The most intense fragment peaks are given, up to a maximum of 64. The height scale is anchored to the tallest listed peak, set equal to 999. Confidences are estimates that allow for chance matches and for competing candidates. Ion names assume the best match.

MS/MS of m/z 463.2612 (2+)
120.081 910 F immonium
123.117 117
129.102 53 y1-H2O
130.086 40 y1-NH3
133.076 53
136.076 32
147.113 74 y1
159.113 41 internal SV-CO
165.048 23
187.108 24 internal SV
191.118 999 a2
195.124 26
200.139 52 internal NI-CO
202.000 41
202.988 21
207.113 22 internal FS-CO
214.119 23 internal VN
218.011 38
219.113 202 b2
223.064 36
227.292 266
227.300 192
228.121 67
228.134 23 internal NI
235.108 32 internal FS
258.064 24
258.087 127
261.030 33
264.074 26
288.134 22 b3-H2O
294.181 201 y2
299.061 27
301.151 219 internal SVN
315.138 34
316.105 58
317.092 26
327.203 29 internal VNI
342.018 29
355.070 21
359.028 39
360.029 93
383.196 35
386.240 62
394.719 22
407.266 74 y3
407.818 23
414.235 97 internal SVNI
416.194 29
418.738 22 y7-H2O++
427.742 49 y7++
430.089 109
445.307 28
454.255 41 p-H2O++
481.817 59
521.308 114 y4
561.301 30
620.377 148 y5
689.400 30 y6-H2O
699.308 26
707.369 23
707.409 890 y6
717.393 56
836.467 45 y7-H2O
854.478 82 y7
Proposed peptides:
- AFSVNIFK	very strong
Modifications: none
Molecular formula: C45H68N10O11
Calculated monoisotopic mass: 924.5069 Da
Precursor mass error: +1.0 ppm
Bond coverage: 7 of 7
Organism: Homo sapiens
Neutral mass: 924.508 Da

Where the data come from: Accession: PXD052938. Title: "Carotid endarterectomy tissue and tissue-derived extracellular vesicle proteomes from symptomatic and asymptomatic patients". Taxonomy: Homo sapiens. Proteins were subjected to digestion with trypsin. Mass spectrometer: Orbitrap Exploris 480. Fragmentation method: HCD.